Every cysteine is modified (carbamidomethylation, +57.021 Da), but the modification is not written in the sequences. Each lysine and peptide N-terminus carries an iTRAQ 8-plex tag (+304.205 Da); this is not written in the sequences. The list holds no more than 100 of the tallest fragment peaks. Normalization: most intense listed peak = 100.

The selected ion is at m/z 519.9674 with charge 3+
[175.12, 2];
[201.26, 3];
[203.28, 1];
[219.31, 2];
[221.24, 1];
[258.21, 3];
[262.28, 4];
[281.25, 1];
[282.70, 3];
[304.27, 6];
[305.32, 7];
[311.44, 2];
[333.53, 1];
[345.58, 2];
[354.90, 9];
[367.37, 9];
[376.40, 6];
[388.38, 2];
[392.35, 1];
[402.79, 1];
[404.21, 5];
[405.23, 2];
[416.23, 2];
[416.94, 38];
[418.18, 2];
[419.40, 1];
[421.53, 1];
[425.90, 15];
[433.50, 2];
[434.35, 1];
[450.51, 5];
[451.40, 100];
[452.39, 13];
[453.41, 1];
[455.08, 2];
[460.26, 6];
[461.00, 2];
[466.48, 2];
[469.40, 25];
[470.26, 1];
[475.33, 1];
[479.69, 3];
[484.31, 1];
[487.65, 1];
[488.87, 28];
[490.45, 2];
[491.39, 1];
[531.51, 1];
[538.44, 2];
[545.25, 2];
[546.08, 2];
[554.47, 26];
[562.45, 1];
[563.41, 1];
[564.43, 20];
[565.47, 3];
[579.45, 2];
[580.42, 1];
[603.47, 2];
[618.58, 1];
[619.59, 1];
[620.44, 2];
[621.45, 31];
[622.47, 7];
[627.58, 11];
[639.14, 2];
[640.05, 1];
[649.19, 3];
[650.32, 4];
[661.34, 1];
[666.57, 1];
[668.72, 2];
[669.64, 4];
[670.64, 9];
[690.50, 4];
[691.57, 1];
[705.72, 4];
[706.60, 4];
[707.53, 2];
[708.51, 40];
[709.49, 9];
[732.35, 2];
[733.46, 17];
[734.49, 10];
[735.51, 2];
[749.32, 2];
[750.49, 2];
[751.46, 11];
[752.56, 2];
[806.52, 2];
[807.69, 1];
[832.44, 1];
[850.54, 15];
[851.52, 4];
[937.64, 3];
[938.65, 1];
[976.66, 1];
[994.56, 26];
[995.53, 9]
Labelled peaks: {"354.90": "y4++", "367.37": "b4-H2O++", "376.40": "b4++", "416.94": "b5-H2O++", "425.90": "b5++", "451.40": "y1", "452.39": "y1 13C", "460.26": "b6-H2O++", "469.40": "b6++", "488.87": "b7-H2O++", "554.47": "b8++", "564.43": "y2", "565.47": "y2 13C", "621.45": "y3", "650.32": "b3", "690.50": "y4-H2O", "691.57": "y4-H2O 13C", "708.51": "y4", "709.49": "y4 13C", "733.46": "b4-H2O", "734.49": "b4-H2O 13C", "751.46": "b4", "752.56": "b4 13C", "850.54": "b5", "851.52": "b5 13C", "937.64": "b6", "938.65": "b6 13C", "994.56": "b7", "995.53": "b7 13C"}
Potential peptides: {"SEETVSGLK": "99%"}
Modifications: only the fixed ones
Monoisotopic mass: 1556.8871 Da
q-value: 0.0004

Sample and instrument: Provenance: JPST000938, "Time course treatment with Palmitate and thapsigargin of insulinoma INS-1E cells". The material is from Rattus rattus. Protein cleavage by trypsin. The instrument was LTQ Orbitrap Velos, and the fragmentation method was CID. Fragment tolerance: 0.5 m/z.